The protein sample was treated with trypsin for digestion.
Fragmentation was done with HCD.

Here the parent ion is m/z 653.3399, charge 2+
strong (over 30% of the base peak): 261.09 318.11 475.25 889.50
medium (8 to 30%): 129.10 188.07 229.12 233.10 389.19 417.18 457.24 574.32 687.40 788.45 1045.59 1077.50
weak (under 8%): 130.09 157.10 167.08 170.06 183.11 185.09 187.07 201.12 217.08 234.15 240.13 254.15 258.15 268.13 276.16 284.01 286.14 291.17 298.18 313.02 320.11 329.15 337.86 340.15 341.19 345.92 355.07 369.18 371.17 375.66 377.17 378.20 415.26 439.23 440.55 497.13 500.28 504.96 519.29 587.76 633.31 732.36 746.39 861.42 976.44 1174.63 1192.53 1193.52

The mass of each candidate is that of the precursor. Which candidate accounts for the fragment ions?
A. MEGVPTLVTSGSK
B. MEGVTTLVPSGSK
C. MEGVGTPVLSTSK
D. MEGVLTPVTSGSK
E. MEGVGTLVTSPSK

B fits best.

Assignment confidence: near certain
Assigned peaks: 129.10 -> y1-H2O, 130.09 -> y1-NH3, 157.10 -> internal GV, 167.08 -> internal PS-H2O, 183.11 -> internal VT-H2O, 185.09 -> internal PS, 187.07 -> internal EG, 201.12 -> internal VT, 233.10 -> a2, 234.15 -> y2, 240.13 -> internal GVT-H2O, 258.15 -> internal GVT, 261.09 -> b2, 268.13 -> internal EGV-H2O, 286.14 -> internal EGV, 291.17 -> y3, 318.11 -> b3, 329.15 -> internal PSGS, 378.20 -> y4, 389.19 -> a4, 415.26 -> internal VTTL, 417.18 -> b4, 457.24 -> y5-H2O, 475.25 -> y5, 574.32 -> y6, 687.40 -> y7, 732.36 -> b7, 788.45 -> y8, 889.50 -> y9, 1045.59 -> y11, 1174.63 -> y12